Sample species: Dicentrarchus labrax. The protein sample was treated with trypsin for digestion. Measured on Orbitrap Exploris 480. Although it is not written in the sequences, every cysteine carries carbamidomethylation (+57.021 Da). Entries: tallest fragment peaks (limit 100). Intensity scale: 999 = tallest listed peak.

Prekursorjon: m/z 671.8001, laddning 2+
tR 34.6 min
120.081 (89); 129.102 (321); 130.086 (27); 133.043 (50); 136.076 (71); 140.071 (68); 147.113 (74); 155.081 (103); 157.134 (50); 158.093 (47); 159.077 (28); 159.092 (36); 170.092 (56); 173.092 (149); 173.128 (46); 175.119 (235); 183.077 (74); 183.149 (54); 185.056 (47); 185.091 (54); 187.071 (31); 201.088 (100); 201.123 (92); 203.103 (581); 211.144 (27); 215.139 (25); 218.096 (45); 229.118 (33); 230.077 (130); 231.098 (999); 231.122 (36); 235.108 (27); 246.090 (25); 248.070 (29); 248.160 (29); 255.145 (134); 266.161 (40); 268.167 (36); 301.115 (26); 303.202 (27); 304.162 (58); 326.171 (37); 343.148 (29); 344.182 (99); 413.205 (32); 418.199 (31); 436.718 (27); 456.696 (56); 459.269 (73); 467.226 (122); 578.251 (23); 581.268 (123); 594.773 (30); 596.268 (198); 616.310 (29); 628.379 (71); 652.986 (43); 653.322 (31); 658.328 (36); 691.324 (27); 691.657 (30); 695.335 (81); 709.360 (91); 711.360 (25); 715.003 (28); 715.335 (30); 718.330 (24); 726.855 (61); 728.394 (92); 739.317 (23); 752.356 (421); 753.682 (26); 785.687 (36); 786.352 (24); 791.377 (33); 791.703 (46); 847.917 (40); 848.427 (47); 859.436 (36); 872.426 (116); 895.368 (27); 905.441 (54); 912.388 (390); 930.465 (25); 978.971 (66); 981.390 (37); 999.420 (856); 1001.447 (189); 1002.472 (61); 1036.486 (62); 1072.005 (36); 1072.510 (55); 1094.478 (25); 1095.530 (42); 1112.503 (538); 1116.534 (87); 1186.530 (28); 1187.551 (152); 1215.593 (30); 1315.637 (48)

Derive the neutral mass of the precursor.
The expression (m/z − 1.00728) × 2 evaluates to 1341.586 Da.

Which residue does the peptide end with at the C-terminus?
Arginine [R].

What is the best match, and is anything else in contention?
  TELSCGVEYER (very high)

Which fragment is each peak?
imm(C(cam))	133.043
imm(Y)	136.076
y1-NH3	158.093
internal LS-CO	173.128
y1	175.119
internal LS	201.123
a2	203.103
internal VE	229.118
b2	231.098
internal SC	248.070
y2	304.162
b3-H2O	326.171
b3	344.182
b4-H2O	413.205
y7++	456.696
y3	467.226
y4	596.268
y5	695.335
y6	752.356
y7-NH3	895.368
y7	912.388
y8	999.420
y9	1112.503

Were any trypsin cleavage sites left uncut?
None.